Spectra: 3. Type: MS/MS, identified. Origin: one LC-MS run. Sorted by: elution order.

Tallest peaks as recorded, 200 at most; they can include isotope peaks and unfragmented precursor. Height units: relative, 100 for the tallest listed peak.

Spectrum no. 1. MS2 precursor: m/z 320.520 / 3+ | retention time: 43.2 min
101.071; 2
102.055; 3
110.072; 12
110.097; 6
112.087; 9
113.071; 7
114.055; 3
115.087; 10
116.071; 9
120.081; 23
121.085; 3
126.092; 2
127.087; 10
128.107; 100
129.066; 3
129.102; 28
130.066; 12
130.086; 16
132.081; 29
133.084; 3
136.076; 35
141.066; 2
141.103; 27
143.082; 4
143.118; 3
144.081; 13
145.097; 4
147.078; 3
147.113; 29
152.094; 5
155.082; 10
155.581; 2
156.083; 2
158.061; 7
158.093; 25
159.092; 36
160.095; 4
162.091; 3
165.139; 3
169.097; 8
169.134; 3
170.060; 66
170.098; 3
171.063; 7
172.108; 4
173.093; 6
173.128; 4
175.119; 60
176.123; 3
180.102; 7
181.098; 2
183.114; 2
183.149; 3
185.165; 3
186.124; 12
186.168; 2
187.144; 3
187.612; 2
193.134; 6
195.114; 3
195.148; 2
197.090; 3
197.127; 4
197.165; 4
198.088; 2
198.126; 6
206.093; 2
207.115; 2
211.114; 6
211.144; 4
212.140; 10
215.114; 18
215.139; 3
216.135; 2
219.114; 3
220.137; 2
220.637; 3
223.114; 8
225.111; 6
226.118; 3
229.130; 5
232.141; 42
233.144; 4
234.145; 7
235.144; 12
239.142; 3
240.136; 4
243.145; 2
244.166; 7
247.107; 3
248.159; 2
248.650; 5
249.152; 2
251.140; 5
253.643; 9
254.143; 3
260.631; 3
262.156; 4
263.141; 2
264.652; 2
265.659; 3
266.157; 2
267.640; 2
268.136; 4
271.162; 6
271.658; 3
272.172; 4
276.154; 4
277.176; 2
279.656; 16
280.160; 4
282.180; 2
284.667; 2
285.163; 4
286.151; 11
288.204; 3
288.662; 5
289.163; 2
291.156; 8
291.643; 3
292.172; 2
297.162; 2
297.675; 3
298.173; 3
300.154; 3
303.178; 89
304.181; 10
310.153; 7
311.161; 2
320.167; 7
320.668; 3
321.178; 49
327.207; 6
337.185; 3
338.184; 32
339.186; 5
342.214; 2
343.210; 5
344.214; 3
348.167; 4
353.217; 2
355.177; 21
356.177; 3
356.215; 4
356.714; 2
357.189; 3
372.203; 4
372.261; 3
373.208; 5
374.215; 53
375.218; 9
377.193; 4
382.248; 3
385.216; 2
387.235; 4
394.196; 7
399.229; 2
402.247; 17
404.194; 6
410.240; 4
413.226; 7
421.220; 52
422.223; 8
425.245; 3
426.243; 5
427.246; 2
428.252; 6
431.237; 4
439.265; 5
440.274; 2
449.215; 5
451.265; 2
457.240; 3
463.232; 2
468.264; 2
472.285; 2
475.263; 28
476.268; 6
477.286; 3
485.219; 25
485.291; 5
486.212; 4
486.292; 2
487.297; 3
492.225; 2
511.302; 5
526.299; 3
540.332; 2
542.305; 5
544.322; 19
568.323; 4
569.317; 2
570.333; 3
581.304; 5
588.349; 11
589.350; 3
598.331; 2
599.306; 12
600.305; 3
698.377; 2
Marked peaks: 175.119 y1 +R, 232.141 y2 +G, 303.178 y3 +A, 152.094 y3^2, 374.215 y4 +A, 187.612 y4^2, 475.263 y5 +T, 588.349 y6 +L, 387.235 y7^2 +K[Carbamidomethyl], 372.203 b2 +WK[Carbamidomethyl], 485.291 b3 +L, 243.145 b3^2, 158.093 y1-NH3, 215.114 y2-NH3, 286.151 y3-NH3, 357.189 y4-NH3, 229.130 y5-H2O^2, 570.333 y6-H2O, 355.177 b2-NH3, 468.264 b3-NH3, 234.145 b3-H2O^2, 568.323 b4-H2O, 284.667 b4-H2O^2, 112.087 imm. R-NH3, 159.092 imm. W, 160.095 imm. W+i, 176.123 y1+i, 233.144 y2+i, 304.181 y3+i, 356.177 b2-NH3+i, 375.218 y4+i, 476.268 y5+i, 486.292 b3+i, 589.350 y6+i
Peptide: WK[Carbamidomethyl]LTAAGR
Estimated probability: 85%
Lower-ranked matches: anything else, probability 15%

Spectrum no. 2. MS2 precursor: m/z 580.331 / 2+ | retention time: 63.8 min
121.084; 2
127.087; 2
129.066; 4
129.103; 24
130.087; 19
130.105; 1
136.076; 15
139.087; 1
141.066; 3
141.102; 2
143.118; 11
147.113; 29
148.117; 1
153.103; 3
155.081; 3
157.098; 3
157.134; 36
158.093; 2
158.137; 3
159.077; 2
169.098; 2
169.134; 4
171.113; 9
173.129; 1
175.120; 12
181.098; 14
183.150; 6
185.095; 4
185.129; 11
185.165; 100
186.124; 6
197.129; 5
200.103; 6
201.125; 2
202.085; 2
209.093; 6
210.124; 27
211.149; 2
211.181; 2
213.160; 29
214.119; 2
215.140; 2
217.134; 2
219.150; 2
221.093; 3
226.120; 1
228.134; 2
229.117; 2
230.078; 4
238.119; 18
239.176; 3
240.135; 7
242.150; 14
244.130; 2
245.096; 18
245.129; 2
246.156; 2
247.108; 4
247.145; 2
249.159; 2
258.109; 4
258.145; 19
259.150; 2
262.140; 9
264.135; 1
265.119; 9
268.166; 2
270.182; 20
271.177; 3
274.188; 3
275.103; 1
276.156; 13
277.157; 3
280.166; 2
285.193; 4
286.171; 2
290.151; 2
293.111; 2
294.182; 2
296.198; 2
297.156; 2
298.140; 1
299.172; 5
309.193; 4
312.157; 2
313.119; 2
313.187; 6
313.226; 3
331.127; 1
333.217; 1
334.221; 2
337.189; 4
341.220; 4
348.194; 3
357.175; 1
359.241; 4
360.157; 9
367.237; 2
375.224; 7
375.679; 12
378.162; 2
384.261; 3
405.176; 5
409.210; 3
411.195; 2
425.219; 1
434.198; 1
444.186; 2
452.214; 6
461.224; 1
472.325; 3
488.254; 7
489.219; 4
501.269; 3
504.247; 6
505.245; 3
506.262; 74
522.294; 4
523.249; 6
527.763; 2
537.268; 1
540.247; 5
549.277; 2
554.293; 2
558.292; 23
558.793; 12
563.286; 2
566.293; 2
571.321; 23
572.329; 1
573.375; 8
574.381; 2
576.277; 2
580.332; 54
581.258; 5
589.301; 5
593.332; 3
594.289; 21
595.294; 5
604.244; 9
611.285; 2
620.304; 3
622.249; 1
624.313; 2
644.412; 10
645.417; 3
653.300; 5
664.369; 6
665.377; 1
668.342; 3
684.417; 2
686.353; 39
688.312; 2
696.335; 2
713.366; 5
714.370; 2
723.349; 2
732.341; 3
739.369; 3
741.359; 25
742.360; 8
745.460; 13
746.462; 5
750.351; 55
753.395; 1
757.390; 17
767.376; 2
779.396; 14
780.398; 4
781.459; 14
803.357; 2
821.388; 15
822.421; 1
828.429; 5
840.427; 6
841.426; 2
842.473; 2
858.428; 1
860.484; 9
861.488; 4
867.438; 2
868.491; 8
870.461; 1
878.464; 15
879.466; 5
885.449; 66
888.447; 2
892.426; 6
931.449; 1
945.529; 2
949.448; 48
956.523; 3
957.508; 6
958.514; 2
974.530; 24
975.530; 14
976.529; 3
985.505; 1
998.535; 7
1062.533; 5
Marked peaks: 175.120 y1 +R, 246.156 y2 +A, 359.241 y3 +L, 472.325 y4 +I, 573.375 y5 +T, 644.412 y6 +A, 745.460 y7 +T, 860.484 y8 +D, 974.530 y9 +N, 185.129 b2 +AI, 299.172 b3 +N, 158.093 y1-NH3, 842.473 y8-H2O, 956.523 y9-H2O, 957.508 y9-NH3, 157.134 a2, 271.177 a3, 571.321 p-NH3^2, 158.137 a2+i, 574.381 y5+i, 645.417 y6+i, 746.462 y7+i, 861.488 y8+i, 958.514 y9-NH3+i, 975.530 y9+i, 976.529 y9+2i
Peptide: AINDTATILAR via the M+1 peak
Estimated probability: 90%
Lower-ranked matches: none

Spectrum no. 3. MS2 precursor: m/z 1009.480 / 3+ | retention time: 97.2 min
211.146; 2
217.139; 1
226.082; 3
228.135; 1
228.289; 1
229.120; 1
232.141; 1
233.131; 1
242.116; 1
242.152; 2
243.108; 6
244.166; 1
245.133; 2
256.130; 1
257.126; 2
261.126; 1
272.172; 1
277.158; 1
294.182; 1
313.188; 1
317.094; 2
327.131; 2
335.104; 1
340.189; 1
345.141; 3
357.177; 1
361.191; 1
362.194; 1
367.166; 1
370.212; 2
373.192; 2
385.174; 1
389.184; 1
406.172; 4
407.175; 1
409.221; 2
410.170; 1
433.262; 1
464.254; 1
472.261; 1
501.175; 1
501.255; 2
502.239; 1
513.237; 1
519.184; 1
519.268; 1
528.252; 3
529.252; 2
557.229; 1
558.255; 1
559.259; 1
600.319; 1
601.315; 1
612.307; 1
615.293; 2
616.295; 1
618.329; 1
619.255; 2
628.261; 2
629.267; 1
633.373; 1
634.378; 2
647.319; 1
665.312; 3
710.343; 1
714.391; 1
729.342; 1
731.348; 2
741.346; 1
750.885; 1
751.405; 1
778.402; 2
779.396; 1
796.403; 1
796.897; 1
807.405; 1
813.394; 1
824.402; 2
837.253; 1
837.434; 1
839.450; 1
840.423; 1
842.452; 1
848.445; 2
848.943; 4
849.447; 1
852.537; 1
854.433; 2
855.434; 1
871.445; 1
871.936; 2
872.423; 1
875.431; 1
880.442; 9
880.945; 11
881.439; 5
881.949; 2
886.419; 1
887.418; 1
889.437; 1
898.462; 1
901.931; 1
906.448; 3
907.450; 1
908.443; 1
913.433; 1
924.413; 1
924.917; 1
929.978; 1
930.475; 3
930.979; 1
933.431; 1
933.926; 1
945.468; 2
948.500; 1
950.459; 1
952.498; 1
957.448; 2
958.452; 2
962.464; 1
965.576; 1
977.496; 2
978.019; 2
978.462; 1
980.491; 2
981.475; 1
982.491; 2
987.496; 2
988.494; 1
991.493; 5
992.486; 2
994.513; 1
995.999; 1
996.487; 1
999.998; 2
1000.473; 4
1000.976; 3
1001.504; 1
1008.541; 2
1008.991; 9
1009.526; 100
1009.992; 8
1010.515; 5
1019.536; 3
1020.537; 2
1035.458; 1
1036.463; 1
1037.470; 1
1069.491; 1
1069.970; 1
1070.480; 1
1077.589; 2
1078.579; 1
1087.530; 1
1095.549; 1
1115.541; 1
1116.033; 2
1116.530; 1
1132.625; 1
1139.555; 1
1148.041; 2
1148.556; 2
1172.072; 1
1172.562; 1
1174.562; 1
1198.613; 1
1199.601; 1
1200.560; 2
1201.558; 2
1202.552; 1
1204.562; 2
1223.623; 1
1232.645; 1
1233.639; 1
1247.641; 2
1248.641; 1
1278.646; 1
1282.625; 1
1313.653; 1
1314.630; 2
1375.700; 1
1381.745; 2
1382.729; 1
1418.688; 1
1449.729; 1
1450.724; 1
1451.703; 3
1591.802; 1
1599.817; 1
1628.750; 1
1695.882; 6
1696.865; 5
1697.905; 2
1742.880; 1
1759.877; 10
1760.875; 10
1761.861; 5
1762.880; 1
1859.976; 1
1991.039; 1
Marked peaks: 294.182 y2 +FK, 528.252 y4 +SM[Oxidation], 665.312 y5 +H, 778.402 y6 +L, 906.448 y7 +Q, 1019.536 y8 +I, 1132.625 y9 +I, 1247.641 y10 +D, 1375.700 y11 +Q, 1591.802 y13 +SE, 796.403 y13^2, 1759.877 y15 +PA, 880.442 y15^2, 929.978 y16^2 +V, 335.104 b3 +SSC[Carbamidomethyl], 1035.458 b10, 277.158 y2-NH3, 464.254 y4-CH4SO, 601.315 y5-CH4SO, 842.452 y7-CH4SO, 889.437 y7-NH3, 1001.504 y8-H2O, 1695.882 y15-CH4SO, 1742.880 y15-NH3, 848.445 y15-CH4SO^2, 871.445 y15-H2O^2, 871.936 y15-NH3^2, 317.094 b3-H2O, 519.184 b5-H2O, 256.130 PAS internal, 257.126 GAQ internal, 313.188 AQL internal, 327.131 SEQ-H2O internal, 345.141 SEQ internal, 357.177 QDI internal, 370.212 GAQL internal, 373.192 QLM internal, 385.174 PASE internal, 472.261 QLMV internal, 513.237 PASEQ internal, 628.261 PASEQD internal, 529.252 y4+i, 629.267 PASEQD internal+i, 848.943 y15-CH4SO^2+i, 849.447 y15-CH4SO^2+2i, 880.945 y15^2+i, 881.439 y15^2+2i, 907.450 y7+i, 930.475 y16^2+i, 930.979 y16^2+2i, 1020.537 y8+i, 1036.463 b10+i, 1037.470 b10+2i, 1248.641 y10+i, 1760.875 y15+i
Peptide: SSC[Carbamidomethyl]TTEGAQLMVPASEQDIIQLHSM[Oxidation]FK via the M+2 peak
Estimated probability: 99%
Lower-ranked matches: none

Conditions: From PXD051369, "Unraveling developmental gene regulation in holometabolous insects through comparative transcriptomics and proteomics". Taxonomy: Bombyx mori. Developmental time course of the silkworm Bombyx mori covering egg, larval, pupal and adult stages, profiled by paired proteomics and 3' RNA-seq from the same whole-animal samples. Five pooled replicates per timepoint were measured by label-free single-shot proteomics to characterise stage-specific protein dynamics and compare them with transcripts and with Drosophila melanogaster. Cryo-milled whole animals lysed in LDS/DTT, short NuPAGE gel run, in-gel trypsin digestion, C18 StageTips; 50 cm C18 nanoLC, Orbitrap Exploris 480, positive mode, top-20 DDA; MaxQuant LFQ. Sample details: material: whole animal; time: pupa, day 3 post-pupation; stage: pupa. Digested with trypsin. Tandem mass spectra were obtained on Orbitrap Exploris 480 by means of HCD fragmentation.